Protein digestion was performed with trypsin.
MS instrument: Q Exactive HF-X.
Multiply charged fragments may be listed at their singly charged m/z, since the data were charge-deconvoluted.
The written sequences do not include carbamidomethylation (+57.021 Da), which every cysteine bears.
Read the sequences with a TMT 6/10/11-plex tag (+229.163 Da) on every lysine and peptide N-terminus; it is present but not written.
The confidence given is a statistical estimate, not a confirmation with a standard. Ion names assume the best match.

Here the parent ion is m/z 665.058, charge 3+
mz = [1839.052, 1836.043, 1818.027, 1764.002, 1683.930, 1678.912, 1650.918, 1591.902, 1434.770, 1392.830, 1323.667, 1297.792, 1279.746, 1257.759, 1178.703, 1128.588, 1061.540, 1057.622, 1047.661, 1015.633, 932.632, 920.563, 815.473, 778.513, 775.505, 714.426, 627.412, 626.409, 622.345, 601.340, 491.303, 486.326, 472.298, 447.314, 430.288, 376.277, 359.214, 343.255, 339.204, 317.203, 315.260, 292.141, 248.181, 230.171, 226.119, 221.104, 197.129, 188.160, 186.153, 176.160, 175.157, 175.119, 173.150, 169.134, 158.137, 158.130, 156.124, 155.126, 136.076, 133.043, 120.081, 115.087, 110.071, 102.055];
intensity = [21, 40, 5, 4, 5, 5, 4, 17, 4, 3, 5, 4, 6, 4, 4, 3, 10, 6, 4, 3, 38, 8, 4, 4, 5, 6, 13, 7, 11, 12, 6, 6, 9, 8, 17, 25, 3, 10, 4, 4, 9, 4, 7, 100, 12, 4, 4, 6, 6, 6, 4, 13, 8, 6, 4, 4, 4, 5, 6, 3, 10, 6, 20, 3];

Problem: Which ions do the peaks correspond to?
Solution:
102.055,immonium E
230.171,intact tag
315.260,a_1
343.255,b_1
376.277,y_1
430.288,y_2-NH3
447.314,y_2
472.298,b_2
486.326,int(GAK)
601.340,b_3
714.426,b_4
815.473,b_5
932.632,y_5
1047.661,y_6
1061.540,b_7
1178.703,y_7
1279.746,y_8
1392.830,y_9
1650.918,y_11

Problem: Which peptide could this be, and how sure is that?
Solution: {"LEELTMDGAKAK": "99%"}

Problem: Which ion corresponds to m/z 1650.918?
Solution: Peak m/z 1650.918 -> y_11: the last 11 residues (EELTMDGAKAK), charge 1+.

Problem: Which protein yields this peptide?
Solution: Nucleolar protein 56 (NOP56, O00567), residues 231 to 242.

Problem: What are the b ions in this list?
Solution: b1, b2, b3, b4, b5 and b7.